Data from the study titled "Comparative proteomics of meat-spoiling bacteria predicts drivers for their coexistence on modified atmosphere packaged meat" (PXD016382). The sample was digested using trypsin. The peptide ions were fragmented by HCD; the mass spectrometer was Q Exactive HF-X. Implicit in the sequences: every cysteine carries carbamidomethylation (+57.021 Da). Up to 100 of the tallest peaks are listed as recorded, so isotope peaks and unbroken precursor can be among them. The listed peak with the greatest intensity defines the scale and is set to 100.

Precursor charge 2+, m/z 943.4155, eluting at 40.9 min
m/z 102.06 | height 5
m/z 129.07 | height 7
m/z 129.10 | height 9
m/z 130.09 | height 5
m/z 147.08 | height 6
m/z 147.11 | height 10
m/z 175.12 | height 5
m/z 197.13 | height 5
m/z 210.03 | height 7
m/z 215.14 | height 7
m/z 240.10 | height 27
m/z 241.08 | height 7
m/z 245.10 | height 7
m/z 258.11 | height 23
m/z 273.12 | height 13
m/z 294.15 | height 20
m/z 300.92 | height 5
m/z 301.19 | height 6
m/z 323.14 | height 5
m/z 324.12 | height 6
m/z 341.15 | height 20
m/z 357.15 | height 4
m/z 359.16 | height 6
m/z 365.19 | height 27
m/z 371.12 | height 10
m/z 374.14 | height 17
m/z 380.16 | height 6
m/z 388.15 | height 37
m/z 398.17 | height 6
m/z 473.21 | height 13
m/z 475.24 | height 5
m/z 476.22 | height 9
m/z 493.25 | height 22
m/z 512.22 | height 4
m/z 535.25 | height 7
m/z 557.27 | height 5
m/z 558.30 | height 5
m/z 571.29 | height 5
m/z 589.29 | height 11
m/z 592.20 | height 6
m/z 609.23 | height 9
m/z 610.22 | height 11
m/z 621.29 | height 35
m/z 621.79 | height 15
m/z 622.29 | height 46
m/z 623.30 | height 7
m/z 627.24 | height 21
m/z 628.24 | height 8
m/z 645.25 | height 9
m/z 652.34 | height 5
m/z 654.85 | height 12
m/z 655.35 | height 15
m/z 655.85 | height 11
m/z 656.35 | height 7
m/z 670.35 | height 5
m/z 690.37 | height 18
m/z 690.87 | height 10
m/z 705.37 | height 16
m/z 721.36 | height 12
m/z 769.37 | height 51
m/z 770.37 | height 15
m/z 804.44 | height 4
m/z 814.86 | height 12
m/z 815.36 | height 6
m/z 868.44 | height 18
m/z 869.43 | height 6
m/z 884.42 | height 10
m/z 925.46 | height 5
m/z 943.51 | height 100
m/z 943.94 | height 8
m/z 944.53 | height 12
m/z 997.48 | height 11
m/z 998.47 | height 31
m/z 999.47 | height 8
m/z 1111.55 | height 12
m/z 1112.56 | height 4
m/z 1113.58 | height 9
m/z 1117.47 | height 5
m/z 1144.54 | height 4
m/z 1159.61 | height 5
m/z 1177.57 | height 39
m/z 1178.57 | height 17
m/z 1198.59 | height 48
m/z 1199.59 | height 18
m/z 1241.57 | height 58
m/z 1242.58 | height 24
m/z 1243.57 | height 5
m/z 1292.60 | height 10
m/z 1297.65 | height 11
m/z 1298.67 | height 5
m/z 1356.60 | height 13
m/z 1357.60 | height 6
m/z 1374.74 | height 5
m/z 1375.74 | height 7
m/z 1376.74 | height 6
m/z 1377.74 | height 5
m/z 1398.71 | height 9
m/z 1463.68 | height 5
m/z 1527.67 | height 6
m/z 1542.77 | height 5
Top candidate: EQTGNDPM(+15.99)EVFEQAM(+15.99)K (0.99)
PTMs: oxidation on M8 and oxidation on M15; Molecular formula: C77H120N20O31S2; Bond coverage: 12 of 15; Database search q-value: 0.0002; Protein match: Small ribosomal subunit protein uS7 (rpsG, A0A2R7ZTN1); Location: 52-67; Neutral mass: 1884.816 Da
Explained peaks: 102.06 a1, 129.10 y1-H2O, 130.09 y1-NH3, 147.11 y1, 240.10 b2-H2O, 241.08 b2-NH3, 245.10 int(PM(+15.99)), 258.11 b2, 273.12 int(TGN), 294.15 y2, 301.19 y3-CH4SO, 341.15 b3-H2O, 359.16 b3, 365.19 y3, 374.14 int(PM(+15.99)E), 388.15 int(TGND), 398.17 b4-H2O, 473.21 int(PM(+15.99)EV), 475.24 y4-H2O, 476.22 y4-NH3, 493.25 y4, 512.22 b5-H2O, 558.30 y5-CH4SO, 621.29 y10 2+, 621.79 y10 2+ isotope, 622.29 y5, 623.30 y5 isotope, 627.24 b6-H2O, 645.25 b6, 705.37 y6-CH4SO, 769.37 y6, 770.37 y6 isotope, 814.86 y14 2+, 815.36 y14 2+ isotope, 868.44 y7, 997.48 y8, 1117.47 b10, 1177.57 y10-CH4SO, 1178.57 y10-CH4SO isotope, 1241.57 y10, 1242.58 y10 isotope, 1292.60 y11-CH4SO, 1356.60 y11, 1357.60 y11 isotope, 1527.67 y13
Apparently also in the isolation window: ITEGSTVSINYVSGSSER/2 at m/z 943.47, with 175.12 y1, 215.14 b2, 535.25 y5, 589.29 b6, 721.36 y7, 884.42 y8, 998.47 y9, 1111.55 y10, 1198.59 y11, 1297.65 y12, 1398.71 y13